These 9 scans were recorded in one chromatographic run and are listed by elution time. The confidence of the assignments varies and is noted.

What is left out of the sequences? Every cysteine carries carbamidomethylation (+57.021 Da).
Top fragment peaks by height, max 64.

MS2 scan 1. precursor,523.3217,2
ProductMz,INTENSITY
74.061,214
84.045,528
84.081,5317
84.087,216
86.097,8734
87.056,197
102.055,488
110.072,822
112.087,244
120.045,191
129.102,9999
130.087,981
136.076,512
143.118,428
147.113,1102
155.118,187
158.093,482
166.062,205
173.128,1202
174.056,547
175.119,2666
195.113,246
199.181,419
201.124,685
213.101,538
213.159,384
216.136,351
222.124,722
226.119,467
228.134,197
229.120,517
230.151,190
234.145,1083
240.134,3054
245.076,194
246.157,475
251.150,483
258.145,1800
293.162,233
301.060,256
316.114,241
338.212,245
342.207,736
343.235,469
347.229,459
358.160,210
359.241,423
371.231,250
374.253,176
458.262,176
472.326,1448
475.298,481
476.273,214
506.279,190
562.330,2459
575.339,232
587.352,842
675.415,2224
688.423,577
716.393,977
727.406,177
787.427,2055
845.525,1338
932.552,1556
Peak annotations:
74.061  immonium T
84.081  immonium K-NH3
86.097  immonium L/I
112.087  immonium R-NH3
158.093  y(1)-NH3
173.128  a(2)
175.119  y(1)
201.124  b(2)
230.151  a(3)
240.134  b(3)-H2O
258.145  b(3)
338.212  y(6)(2+)
343.235  a(4)
371.231  b(4)
374.253  y(3)
458.262  y(9)-NH3(2+)
475.298  y(4)
562.330  y(5)
675.415  y(6)
845.525  y(8)
932.552  y(9)
Possible sequences: {"ISGLLSTAKR": "confident"}
Chemical formula: C45H84N14O14
Matched intensity: 52%
Residues whose order the peaks leave open: A8-K9

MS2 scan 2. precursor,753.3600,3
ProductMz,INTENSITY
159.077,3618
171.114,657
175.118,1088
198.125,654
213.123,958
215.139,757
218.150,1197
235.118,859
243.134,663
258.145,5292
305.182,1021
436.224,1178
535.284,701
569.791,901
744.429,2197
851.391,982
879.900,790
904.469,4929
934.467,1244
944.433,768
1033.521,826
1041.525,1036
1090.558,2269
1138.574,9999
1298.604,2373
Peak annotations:
159.077  b(2)
175.118  y(1)
215.139  int(LE-CO)
235.118  int(PH)
243.134  int(LE)
258.145  b(3)
569.791  y(10)(2+)
744.429  y(7)
851.391  y(15)(2+)
879.900  y(16)(2+)
904.469  y(8)
944.433  y(17)(2+)
1041.525  y(9)
1138.574  y(10)
1298.604  y(11)
Possible sequences: {"TGVLEGSTSQCPHCQGTGIIR": "confident"}
Chemical formula: C91H152N30O33S2
Matched intensity: 77%
Residues whose order the peaks leave open: T1-G2, S7-Q10, Q15-I20

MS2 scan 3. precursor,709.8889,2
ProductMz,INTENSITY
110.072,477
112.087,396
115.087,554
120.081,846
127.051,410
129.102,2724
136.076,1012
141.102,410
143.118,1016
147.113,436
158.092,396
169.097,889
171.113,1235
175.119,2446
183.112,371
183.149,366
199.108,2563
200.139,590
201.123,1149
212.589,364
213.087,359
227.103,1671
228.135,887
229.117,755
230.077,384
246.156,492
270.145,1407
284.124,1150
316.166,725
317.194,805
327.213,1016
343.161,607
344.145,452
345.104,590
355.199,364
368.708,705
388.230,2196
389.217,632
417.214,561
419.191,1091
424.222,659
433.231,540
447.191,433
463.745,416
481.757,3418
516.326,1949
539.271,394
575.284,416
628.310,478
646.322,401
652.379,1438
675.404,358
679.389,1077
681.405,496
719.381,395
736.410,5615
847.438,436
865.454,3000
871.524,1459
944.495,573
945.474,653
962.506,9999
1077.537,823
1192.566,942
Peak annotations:
120.081  immonium F
129.102  y(1)-H2O
147.113  y(1)
171.113  a(2)
199.108  b(2)
270.145  b(3)
389.217  a(4)
417.214  b(4)
675.404  y(7)
871.524  y(9)
Possible sequences: {"TPAFMPVGTVATVK": "probable"}
Chemical formula: C65H107N15O18S
Matched intensity: 17%
Residues whose order the peaks leave open: T1-P2, P6-V7, G8-V13

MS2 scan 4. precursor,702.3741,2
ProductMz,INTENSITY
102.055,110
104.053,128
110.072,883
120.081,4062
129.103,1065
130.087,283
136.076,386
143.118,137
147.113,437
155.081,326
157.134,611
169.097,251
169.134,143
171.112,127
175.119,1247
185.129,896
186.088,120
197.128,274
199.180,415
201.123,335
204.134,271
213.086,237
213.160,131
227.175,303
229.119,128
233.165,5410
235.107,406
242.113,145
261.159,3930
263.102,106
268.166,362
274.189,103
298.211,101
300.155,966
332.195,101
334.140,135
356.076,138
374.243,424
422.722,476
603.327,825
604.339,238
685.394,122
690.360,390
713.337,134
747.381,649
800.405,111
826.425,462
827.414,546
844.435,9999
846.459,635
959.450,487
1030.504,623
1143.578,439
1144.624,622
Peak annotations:
104.053  immonium M
120.081  immonium F
155.081  int(PG)
157.134  int(LA-CO)
175.119  y(1)
185.129  int(LA)
199.180  int(LL-CO)
213.086  int(DP)
227.175  int(LL)
233.165  a(2)
242.113  int(PGS)
261.159  b(2)
274.189  y(2)
298.211  int(LLA)
300.155  int(LAD)
374.243  b(3)
422.722  y(8)(2+)
603.327  y(5)
690.360  y(6)
747.381  y(7)
826.425  y(8)-H2O
827.414  y(8)-NH3
844.435  y(8)
959.450  y(9)
1030.504  y(10)
1143.578  y(11)
Possible sequences: {"FLLADPGSPTMVR": "confident"}
Chemical formula: C63H102N16O18S
Matched intensity: 81%
Residues whose order the peaks leave open: F1-L2, P9-M11

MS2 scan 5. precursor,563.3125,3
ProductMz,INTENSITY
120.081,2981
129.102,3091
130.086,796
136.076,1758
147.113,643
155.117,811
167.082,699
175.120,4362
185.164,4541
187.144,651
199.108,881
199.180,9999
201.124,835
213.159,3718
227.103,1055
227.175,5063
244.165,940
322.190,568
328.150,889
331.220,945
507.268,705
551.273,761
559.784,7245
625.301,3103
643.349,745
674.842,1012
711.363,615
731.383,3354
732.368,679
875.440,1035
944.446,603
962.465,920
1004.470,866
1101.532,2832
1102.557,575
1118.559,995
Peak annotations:
175.120  y(1)
185.164  int(LV-CO)
199.108  int(PE-CO)
199.180  a(2)
201.124  int(SI)
213.159  int(LV)
227.103  int(PE)
227.175  b(2)
328.150  int(PET)
331.220  y(2)
551.273  y(9)-NH3(2+)
559.784  y(9)(2+)
625.301  y(10)(2+)
643.349  y(5)-NH3
674.842  y(11)(2+)
731.383  y(12)(2+)
875.440  y(7)-NH3
1004.470  y(8)-NH3
1101.532  y(9)-NH3
1118.559  y(9)
Possible sequences: {"LILVMPETMSIERR": "possible", "LILVMPETMSLERR": "possible"}
I/L variants: identical fragment masses.

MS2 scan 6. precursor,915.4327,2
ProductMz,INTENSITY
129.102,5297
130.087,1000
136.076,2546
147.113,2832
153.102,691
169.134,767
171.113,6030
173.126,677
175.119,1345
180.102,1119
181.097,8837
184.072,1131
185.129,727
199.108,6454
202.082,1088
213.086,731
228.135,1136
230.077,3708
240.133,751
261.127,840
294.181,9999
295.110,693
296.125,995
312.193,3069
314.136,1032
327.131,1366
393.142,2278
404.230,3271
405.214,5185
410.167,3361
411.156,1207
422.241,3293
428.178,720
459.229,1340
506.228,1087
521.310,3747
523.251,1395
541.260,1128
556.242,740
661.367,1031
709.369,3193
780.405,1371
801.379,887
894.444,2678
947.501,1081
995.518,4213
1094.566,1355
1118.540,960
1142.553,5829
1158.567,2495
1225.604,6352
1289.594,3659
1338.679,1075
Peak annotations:
129.102  y(1)-H2O
130.087  y(1)-NH3
147.113  y(1)
171.113  int(PT-CO)
181.097  int(PT-H2O)
199.108  int(PT)
202.082  a(2)
213.086  int(DP)
228.135  int(VQ)
230.077  b(2)
261.127  int(LM(ox))
294.181  y(2)
295.110  int(M(ox)F)
296.125  int(DPT-H2O)
312.193  int(PTL)
314.136  int(DPT)
327.131  b(3)
404.230  y(3)-H2O
405.214  y(3)-NH3
410.167  b(4)-H2O
411.156  b(4)-NH3
422.241  y(3)
428.178  b(4)
459.229  int(PTLM(ox))
521.310  y(4)
523.251  b(5)-H2O
541.260  b(5)
709.369  y(6)
780.405  y(7)
894.444  y(8)
1142.553  y(10)
1225.604  y(11)-CH4SO
1289.594  y(11)
1338.679  y(12)-CH4SO
Possible sequences: {"NDPTLM(ox)FTNAGMVQFK": "confident"}
Chemical formula: C80H124N20O25S2
Matched intensity: 80%
Residues whose order the peaks leave open: N1-D2, F7-T8, G11-M12

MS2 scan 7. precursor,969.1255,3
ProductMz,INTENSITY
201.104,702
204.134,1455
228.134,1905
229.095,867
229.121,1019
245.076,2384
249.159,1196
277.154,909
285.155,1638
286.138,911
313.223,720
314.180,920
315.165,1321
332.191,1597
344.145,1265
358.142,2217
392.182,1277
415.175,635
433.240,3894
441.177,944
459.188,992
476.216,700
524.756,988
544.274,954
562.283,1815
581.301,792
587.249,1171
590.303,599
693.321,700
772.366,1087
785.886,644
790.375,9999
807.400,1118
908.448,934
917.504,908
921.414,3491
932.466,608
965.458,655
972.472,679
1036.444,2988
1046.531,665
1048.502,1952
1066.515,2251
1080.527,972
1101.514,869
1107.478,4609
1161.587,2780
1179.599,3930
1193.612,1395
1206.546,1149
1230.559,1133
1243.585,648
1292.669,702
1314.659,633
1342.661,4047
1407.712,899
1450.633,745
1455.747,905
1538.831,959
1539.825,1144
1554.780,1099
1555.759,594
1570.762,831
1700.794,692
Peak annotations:
204.134  y(2)
228.134  b(3)
245.076  int(DE)
249.159  int(LY-CO)
277.154  int(LY)
286.138  int(VAD)
314.180  y(3)-H2O
315.165  y(3)-NH3
332.191  y(3)
344.145  int(DEV)
358.142  int(PME)
392.182  int(YID)
433.240  y(4)
459.188  int(PMET)
524.756  b(11)-H2O(2+)
544.274  y(5)-H2O
562.283  y(5)
587.249  int(PMETQ)
590.303  b(12)(2+)
693.321  y(6)
772.366  y(7)-H2O
785.886  b(15)(2+)
790.375  y(7)
807.400  b(8)
908.448  b(9)
921.414  y(8)
965.458  b(10)
1036.444  y(9)
1048.502  b(11)-H2O
1066.515  b(11)
1107.478  y(10)
1161.587  b(12)-H2O
1179.599  b(12)
1206.546  y(11)
1314.659  a(13)
1342.661  b(13)
1455.747  b(14)
1570.762  b(15)
Possible sequences: {"VGALEEAHTGTLYIDEVADMPMETQGK": "confident"}
Chemical formula: C124H197N31O45S2
Matched intensity: 76%
Residues whose order the peaks leave open: V1-A3, L4-H8, G26-K27

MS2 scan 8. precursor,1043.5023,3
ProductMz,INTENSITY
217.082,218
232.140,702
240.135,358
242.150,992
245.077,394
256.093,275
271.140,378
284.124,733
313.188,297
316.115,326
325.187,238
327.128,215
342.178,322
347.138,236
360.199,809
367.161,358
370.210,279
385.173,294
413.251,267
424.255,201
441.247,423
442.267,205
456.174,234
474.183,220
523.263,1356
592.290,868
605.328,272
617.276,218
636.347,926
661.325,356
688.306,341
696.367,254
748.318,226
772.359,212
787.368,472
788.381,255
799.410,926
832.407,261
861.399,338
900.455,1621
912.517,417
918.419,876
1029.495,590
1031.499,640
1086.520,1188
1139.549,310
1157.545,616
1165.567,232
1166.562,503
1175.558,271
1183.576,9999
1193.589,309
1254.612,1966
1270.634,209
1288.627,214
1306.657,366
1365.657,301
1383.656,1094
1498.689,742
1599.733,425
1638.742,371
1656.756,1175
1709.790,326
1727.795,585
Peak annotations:
217.082  int(TD)
232.140  y(2)
245.077  int(DE)
271.140  int(AAGA)
284.124  int(PGE)
313.188  int(IAAG)
316.115  int(DEA)
347.138  int(SCV)
360.199  y(3)
385.173  int(PGET)
523.263  y(4)
592.290  y(10)(2+)
636.347  y(5)
799.410  y(6)
900.455  y(7)
1029.495  y(8)
1086.520  y(9)
1165.567  y(10)-H2O
1183.576  y(10)
1254.612  y(11)
1383.656  y(12)
1498.689  y(13)
1599.733  y(14)
1638.742  y(15)-H2O
1656.756  y(15)
Possible sequences: {"AIAAGASCVMIGSLLGGTDEAPGETYLYQGR": "probable"}
Chemical formula: C134H214N36O46S2
Matched intensity: 67%
Residues whose order the peaks leave open: A1-G16, G30-R31

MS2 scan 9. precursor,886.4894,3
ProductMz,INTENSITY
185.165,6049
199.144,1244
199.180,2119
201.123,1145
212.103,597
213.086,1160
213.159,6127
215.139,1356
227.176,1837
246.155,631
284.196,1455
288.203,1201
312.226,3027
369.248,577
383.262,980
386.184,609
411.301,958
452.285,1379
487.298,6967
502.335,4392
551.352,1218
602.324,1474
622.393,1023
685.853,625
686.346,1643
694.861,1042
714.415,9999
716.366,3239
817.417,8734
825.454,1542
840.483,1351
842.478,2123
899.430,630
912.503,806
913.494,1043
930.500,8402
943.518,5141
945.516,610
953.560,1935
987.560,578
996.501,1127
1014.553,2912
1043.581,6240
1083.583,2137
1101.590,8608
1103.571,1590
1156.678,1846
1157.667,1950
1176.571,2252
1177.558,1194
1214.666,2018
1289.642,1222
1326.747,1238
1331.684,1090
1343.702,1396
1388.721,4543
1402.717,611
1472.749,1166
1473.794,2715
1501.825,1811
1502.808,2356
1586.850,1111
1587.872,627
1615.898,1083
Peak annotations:
185.165  a(2)
199.180  int(LL-CO)
201.123  int(IS)
213.159  b(2)
215.139  int(LT)
227.176  int(LL)
246.155  y(2)
284.196  int(GLL)
487.298  y(5)
602.324  y(6)
685.853  b(13)-H2O(2+)
686.346  b(13)-NH3(2+)
694.861  b(13)(2+)
716.366  y(7)
817.417  y(8)
840.483  b(8)
930.500  y(9)
987.560  b(9)
1043.581  y(10)
1083.583  b(10)-H2O
1101.590  b(10)
1156.678  y(11)
1331.684  b(12)
1388.721  b(13)
Possible sequences: {"VISVGRLDFNTEGLLLLTNDGALAR": "confident"}
Chemical formula: C117H197N33O37
Matched intensity: 53%
Residues whose order the peaks leave open: V1-I2, S3-D8, T11-E12, G21-L23, A24-R25

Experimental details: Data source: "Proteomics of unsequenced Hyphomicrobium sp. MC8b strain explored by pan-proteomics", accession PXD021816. The sample analysed here came from Hyphomicrobium sp. MC8b. Experimental condition: strain: MC8b; material: cells; medium: mineral minimal medium; time: exponential phase; genome: PRJEB40967. Proteolytic enzyme: trypsin. Acquisition was done on Q Exactive HF.